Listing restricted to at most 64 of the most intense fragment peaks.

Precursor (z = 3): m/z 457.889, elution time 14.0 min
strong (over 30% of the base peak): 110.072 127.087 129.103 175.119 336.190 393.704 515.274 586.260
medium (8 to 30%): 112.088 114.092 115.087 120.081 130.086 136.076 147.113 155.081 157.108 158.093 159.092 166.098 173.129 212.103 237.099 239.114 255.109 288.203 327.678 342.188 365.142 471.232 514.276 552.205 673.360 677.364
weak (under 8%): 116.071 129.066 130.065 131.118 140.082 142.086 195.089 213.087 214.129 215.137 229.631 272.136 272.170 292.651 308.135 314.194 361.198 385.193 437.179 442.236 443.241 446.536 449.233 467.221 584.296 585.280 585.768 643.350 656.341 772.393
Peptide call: (+57.02)-RGAEDDRGPWR - fair, 65%
Marked peaks: 112.088 -> R-NH3 immonium | 127.087 -> internal GP-CO | 129.066 -> internal GA | 155.081 -> internal GP | 157.108 -> y1-H2O | 158.093 -> y1-NH3 | 159.092 -> W immonium | 175.119 -> y1 | 214.129 -> b1 | 229.631 -> y3++ | 272.136 -> internal DR | 314.194 -> a3 | 327.678 -> y5-NH3++ | 336.190 -> y5++ | 342.188 -> b3 | 361.198 -> y2 | 385.193 -> y6-NH3++ | 393.704 -> y6++ | 471.232 -> b4 | 515.274 -> y4 | 586.260 -> b5

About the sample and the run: Organism: Homo sapiens. Sample details: strain: HEK293T; material: cells; treatment: RAD52-FLAG bait; extract: anti-FLAG immunoprecipitation. The protease used was trypsin. Instrument = Q Exactive; fragmentation = HCD.